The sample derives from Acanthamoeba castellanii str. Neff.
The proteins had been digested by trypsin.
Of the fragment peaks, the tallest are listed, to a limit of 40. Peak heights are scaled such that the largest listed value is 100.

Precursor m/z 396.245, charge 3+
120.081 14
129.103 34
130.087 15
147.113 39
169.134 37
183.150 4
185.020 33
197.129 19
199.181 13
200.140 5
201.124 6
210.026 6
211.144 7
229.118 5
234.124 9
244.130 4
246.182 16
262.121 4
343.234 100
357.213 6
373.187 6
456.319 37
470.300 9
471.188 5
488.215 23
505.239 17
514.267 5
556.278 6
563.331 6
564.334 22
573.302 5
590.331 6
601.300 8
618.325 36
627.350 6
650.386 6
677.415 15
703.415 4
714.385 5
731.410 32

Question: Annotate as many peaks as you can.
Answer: y1 +K 147.113; y2 +V 246.182; y3 +P 343.234; y4 +L 456.319; b2 +NF 262.121; b4 +KD 505.239; b5 +L 618.325; b6 +L 731.410; y1-H2O 129.103; y1-NH3 130.087; b3-NH3 373.187; b4-NH3 488.215; b5-NH3 601.300; b6-NH3 714.385; a2 234.124; a5 590.331; a6 703.415; int(PV-CO) 169.134; int(LP-CO) 183.150; int(PV) 197.129; int(DL-CO) 201.124; int(LP) 211.144; int(DL) 229.118; int(KD) 244.130; int(KDL) 357.213; int(KDLL) 470.300; immonium F 120.081

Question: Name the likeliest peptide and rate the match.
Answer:
#1 NFKDLLLPVK [secure, 99%]

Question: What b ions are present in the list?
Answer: b2, b4, b5 and b6.

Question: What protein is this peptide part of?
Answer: CBS domain containing protein (ACA1_232430, L8H104), residues 229 to 238.

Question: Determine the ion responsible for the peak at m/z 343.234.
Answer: At m/z 343.234: y3, corresponding to the last 3 residues (PVK), charge 1+.

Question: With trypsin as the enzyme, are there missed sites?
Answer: Number missed: 1, directly after K3.